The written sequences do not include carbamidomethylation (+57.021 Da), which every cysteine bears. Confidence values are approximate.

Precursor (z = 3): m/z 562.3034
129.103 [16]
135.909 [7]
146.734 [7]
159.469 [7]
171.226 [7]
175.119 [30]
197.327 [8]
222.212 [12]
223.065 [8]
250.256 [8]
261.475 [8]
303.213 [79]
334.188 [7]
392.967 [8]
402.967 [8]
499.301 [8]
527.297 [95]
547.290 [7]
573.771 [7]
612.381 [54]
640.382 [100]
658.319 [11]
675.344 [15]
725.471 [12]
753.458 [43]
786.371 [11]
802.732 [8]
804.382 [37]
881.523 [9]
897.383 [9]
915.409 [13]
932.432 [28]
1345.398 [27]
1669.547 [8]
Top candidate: LREQILQEQEDKR, 99%
Chemical formula: C70H121N23O25 | Precursor mass error: -1.2 ppm | Explained intensity: 76% | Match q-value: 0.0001 | Source protein: Eukaryotic translation initiation factor 3 subunit A (TIF32, A0A2J8DT56) | Location: 635-647 | Protein's organism: Verticillium dahliae | Precursor neutral mass: 1683.888 Da
Assignments: y1 at 175.12; y2 at 303.21; a4 at 499.30; b4 at 527.30; y4 at 547.29; a5 at 612.38; b5 at 640.38; y5-NH3 at 658.32; y5 at 675.34; a6 at 725.47; b6 at 753.46; y6-H2O at 786.37; y6 at 804.38; b7 at 881.52; y7-NH3 at 915.41; y7 at 932.43

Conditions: Sample: Verticillium dahliae JR2. The study characterises the four velvet proteins of the plant-pathogenic fungus Verticillium dahliae (Vel1, Vel2, Vel3, Vos1) in development, secondary metabolism and tomato infection. For the proteomics part, GFP-tagged velvet proteins were affinity-purified from vegetative mycelium with GFP-Trap beads and compared with free GFP and wild-type controls to find interaction partners. Digestion of the proteins employed trypsin. Run on Q Exactive HF. Fragment m/z values are singly charged equivalents where a charge could be assigned, and as recorded otherwise.